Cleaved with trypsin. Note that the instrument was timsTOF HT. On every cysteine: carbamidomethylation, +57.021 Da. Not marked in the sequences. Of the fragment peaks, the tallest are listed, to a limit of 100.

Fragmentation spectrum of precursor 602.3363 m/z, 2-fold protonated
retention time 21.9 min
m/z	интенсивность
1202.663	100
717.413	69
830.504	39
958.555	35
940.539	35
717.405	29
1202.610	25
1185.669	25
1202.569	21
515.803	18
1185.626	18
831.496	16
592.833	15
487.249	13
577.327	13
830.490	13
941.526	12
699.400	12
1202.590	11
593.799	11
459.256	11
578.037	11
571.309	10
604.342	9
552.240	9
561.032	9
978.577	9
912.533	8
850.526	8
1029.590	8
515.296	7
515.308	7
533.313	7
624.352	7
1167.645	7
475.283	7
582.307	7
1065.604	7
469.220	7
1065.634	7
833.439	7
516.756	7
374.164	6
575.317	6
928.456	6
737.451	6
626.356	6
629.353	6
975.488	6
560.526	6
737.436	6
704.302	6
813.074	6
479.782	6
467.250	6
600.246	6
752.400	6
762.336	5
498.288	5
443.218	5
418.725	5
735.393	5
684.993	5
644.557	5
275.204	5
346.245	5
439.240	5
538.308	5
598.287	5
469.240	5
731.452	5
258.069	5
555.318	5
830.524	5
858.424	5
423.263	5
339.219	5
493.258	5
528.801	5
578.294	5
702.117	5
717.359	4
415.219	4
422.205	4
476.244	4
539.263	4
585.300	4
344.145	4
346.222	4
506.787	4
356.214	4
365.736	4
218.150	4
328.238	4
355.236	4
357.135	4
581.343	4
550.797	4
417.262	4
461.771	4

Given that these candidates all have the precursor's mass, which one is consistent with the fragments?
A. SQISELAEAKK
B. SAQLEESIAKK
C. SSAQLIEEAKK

C

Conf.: near certain
Peak labels: y6 = 717.413, y7 = 830.504, y8 = 958.555, y8-H2O = 940.539, b5 = 487.249, y8-NH3 = 941.526, y6-H2O = 699.400, a5 = 459.256, y5 = 604.342, y9 = 1029.590, y9^2 = 515.296, y4 = 475.283, b4 = 374.164, y8^2 = 479.782, y2 = 275.204, y3 = 346.245, b5-H2O = 469.240, b8 = 858.424, y9-NH3^2 = 506.787, internal QLI = 355.236, b4-NH3 = 357.135
Probably mixed in: HSQLLHAGAIR (2+, m/z 601.84): y6 = 624.352, y7 = 737.436, y8 = 850.526, y9 = 978.577